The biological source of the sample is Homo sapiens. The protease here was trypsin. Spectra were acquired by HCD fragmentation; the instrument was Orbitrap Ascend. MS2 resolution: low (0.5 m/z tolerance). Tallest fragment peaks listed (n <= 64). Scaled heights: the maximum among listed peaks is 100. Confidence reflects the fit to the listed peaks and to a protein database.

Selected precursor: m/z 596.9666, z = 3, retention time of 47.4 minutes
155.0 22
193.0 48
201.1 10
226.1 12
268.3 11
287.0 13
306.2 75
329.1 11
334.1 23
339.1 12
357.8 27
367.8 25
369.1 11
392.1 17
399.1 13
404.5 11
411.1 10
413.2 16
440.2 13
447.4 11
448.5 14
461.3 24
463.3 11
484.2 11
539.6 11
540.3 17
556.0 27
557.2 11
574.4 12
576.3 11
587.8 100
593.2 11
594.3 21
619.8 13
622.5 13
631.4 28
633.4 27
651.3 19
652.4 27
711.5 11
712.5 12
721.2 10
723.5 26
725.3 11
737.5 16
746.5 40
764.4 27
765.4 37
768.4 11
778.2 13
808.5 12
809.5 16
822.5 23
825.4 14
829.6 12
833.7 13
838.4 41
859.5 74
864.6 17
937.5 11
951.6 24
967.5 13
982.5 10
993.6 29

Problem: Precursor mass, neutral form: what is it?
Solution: The expression (m/z − 1.00728) × 3 evaluates to 1787.878 Da.

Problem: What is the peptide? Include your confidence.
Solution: LC(cam)R(+10)PC(cam)QAAVEYYIK(+8)
Est. probability: 99%

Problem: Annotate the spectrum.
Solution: [(155.0, "y1"), (268.3, "y2"), (413.2, "b6++ or y3-H2O"), (440.2, "b3"), (447.4, "y7++"), (484.2, "b8++"), (576.3, "y4-H2O"), (594.3, "y4"), (723.5, "y5"), (822.5, "y6"), (825.4, "b6"), (838.4, "y13++"), (967.5, "b8")]

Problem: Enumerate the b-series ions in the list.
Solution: b3, b6 and b8.

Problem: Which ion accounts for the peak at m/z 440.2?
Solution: The identity of the m/z 440.2 peak is b3: the first 3 residues (LCR), charge 1+.